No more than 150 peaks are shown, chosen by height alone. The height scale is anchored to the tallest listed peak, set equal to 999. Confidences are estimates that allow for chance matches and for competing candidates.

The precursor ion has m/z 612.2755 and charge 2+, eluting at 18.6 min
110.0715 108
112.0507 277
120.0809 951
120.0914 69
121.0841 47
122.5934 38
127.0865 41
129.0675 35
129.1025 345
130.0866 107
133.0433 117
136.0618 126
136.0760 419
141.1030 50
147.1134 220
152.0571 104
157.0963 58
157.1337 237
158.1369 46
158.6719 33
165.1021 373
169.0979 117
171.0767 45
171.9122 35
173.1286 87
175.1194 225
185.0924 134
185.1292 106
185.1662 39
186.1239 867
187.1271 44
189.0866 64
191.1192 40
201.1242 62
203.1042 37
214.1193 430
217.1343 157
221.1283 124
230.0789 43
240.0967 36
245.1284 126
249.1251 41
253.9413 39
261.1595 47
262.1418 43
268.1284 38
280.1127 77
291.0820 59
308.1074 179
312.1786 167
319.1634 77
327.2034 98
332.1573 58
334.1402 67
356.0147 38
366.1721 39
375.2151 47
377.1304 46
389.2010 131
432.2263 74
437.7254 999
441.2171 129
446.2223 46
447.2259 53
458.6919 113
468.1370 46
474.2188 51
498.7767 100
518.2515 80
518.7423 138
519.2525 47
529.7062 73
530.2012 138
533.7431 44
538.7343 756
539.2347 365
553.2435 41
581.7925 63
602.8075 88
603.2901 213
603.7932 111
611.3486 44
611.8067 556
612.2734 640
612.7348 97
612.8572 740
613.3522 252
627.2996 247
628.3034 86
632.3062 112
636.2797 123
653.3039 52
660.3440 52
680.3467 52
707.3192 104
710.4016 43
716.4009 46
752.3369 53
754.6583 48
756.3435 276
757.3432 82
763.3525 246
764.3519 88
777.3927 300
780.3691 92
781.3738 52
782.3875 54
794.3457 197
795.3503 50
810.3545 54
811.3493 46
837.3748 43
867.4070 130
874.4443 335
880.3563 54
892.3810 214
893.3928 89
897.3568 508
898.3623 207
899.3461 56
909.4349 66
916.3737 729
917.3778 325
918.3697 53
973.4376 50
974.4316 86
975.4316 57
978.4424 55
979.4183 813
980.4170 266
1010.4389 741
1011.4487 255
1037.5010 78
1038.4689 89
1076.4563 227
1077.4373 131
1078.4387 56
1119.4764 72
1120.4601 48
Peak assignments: {"147.1134": "y1 +K", "262.1418": "y2 +D", "319.1634": "y3 +G", "447.2259": "y4 +Q", "518.2515": "y5 +A", "632.3062": "y6 +N", "763.3525": "y7 +M", "892.3810": "y8 +E", "979.4183": "y9 +S", "1076.4563": "y10 +P", "538.7343": "y10 2+", "245.1284": "b2 +FP", "332.1573": "b3 +S", "1077.4373": "b10", "129.1025": "y1-H2O", "130.0866": "y1-NH3", "217.1343": "a2", "612.2734": "precursor 2+", "120.0809": "Imm-F", "121.0841": "Imm-F iso1", "519.2525": "y5 iso1", "539.2347": "y10 2+ iso1", "764.3519": "y7 iso1", "980.4170": "y9 iso1", "1078.4387": "b10 iso1"}
Best candidate: FPSEMNAQGDK (confidence 0.99)
Modified residues: none
Formula: C51H78N14O19S
Calculated mass: 1222.5288 Da
Precursor mass error: +6.2 ppm
Intensity explained: 28%
Backbone bonds with an ion: 10 of 10
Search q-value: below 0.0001
Protein: Testin (Tes, P47226)
Position in protein: 199-209
Species: Mus musculus
Order not fixed by the main ion series: none

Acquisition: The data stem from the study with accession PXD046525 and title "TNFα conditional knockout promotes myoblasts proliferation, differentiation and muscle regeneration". The specimen is from Mus musculus. Recorded for this sample: material: primary myoblasts; genotype: floxed control (Tnf flox); time: 2 days differentiation; extract: nuclear protein fraction. Digestion of the proteins employed trypsin. Fragmentation by HCD; spectra measured on Orbitrap Exploris 480.